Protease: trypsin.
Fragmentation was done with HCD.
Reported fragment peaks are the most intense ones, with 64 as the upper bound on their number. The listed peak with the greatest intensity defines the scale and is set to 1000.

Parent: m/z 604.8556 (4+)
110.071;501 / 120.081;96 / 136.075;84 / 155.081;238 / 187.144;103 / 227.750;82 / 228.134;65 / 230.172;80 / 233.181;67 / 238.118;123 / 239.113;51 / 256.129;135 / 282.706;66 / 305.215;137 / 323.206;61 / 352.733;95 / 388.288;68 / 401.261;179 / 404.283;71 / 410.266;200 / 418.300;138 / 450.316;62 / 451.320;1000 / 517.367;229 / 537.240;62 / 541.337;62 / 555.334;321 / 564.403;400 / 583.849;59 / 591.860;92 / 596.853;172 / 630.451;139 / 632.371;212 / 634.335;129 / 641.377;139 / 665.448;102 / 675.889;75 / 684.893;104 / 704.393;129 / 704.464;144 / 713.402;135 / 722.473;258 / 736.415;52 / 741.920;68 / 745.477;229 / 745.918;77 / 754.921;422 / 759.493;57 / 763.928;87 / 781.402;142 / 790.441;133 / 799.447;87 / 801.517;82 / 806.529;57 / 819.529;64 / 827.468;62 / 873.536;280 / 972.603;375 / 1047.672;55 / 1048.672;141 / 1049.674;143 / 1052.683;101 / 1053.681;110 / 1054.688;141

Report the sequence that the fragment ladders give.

The precursor's neutral mass is 2415.393 Da, given m/z 604.8556 and charge 4+.

y series, reading in from the C-terminus, initial value water plus a proton (19.018):
y1 451.320: +432.302 = K(+304.21)
y2 564.403: +113.083 = L/I
y3 665.448: +101.045 = T
y4 722.473: +57.025 = G
y5 819.529: +97.056 = P
From the final y ion to the full peptide (MH+): 1596.87 = an unresolved gap

Reading the b ions from the N-terminus, with a proton (1.007) as the start:
b1 418.300: +417.293 = L/I with the terminal +304.21
b2 517.367: +99.067 = V
b3 630.451: +113.084 = L/I
b4 745.477: +115.026 = D
b5 873.536: +128.059 = Q
b6 972.603: +99.067 = V

The complement of y 819.529 lies 625.28 from b 972.603: an unresolved gap

Putting the steps together: [+304.2071]-LVLDQV{625.28}PGTLK[+304.2071]. This is not a full sequence. L is written for L/I.

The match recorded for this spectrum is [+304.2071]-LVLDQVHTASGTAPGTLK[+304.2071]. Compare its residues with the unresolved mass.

HTASGTA accounts for the 625.28 gap (calc. 625.282).
Peptide mass: 2415.398 Da (calculated).

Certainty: secure, 99%
Marked peaks: immonium H 110.07, internal PG 155.08, internal QV 228.13, internal PGT-H2O 238.12, internal HT 239.11, internal PGT 256.13, y2++ 282.71, intact tag 305.22, y4-H2O++ 352.73, y5-H2O++ 401.26, y5++ 410.27, b1 418.30, y1 451.32, b2 517.37, b7++ 555.33, y2 564.40, b8-H2O++ 596.85, b3 630.45, b9-H2O++ 632.37, b9++ 641.38, y3 665.45, b10-H2O++ 675.89, b10++ 684.89, b11-H2O++ 704.39, y4-H2O 704.46, b11++ 713.40, y4 722.47, b4 745.48, b12-H2O++ 754.92, b12++ 763.93, b13-H2O++ 790.44, b13++ 799.45, y5-H2O 801.52, y5 819.53, y14-H2O++ 827.47, b5 873.54, b6 972.60